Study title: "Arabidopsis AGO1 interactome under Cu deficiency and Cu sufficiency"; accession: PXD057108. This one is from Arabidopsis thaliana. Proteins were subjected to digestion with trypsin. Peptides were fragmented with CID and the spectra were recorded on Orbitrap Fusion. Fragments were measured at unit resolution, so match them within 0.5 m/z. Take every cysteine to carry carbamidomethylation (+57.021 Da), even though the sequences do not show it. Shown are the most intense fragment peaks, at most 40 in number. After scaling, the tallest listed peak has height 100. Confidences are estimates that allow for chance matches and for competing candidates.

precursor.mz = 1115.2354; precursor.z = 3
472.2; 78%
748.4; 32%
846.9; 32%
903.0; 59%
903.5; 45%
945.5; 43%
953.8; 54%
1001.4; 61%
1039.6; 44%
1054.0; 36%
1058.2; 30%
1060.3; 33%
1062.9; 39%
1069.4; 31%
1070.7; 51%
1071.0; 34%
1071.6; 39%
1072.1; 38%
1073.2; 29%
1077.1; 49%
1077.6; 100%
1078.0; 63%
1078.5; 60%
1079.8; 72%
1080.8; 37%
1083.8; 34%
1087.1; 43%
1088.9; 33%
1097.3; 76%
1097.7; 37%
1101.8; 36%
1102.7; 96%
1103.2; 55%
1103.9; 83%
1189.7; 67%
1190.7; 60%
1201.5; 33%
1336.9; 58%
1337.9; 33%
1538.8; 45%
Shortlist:
#1 DLLYKDHNSDQKFSITTFSPAGVAITSTGTK at M+1 (0.80)
#2 DLLYKDHNSDQ[+0.9840]KFSITTFSPAGVAITSTGTK (0.05)
Neutral mass: 3342.684 Da (M+1 peak)
Fragment ions, assuming the first:
b18^2+	1077.6
y12	1102.7
y13	1189.7
y28^3+	1001.4
y13 isotope	1190.7
b15^2+	903.0
y14	1336.9
b16^2+	953.8
y16	1538.8
b10	1201.5
y14 isotope	1337.9
b6	748.4